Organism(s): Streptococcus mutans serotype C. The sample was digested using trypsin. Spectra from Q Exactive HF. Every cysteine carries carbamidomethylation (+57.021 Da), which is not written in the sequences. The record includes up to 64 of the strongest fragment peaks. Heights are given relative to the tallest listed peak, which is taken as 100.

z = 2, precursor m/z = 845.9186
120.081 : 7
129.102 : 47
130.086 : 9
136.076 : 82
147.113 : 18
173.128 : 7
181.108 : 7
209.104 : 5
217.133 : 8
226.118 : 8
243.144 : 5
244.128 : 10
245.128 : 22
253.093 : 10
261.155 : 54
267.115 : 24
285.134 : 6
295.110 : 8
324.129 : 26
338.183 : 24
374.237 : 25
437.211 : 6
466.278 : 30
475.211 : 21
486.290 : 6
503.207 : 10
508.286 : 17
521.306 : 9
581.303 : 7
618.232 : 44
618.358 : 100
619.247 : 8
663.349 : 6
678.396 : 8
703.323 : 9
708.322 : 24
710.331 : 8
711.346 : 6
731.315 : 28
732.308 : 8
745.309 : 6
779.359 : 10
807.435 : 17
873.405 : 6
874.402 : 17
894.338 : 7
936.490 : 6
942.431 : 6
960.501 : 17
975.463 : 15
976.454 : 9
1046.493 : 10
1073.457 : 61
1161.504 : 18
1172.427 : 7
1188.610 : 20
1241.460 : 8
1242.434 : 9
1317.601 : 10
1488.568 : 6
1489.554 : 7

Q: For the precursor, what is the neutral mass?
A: 1689.823 Da, which is the difference m/z − 1.00728 multiplied by 2.

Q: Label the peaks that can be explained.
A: 120.08: Imm-F, 129.10: y(1)-H2O+, 130.09: y(1)-NH3+, 136.08: Imm-Y, 147.11: y(1)+, 181.11: internal AH-CO, 209.10: internal AH, 217.13: internal PF-CO, 243.14: y(2)-H2O+, 244.13: y(2)-NH3+, 245.13: internal PF, 253.09: internal HD, 261.16: y(2)+, 267.12: a(2)+, 295.11: b(2)+, 324.13: internal AHD, 374.24: y(3)+, 437.21: internal AHDI, 475.21: a(4)+, 503.21: b(4)+, 521.31: y(4)+, 618.23: b(5)+, 618.36: y(5)+, 663.35: y(11)++, 703.32: a(6)+, 731.32: b(6)+, 960.50: y(8)+, 1073.46: b(9)+, 1188.61: y(10)+, 1317.60: b(11)+

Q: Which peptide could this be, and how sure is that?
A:
1) MYAHDILNDPFLNK (0.99)

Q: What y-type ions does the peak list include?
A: y1, y2, y3, y4, y5, y8, y10 and y11.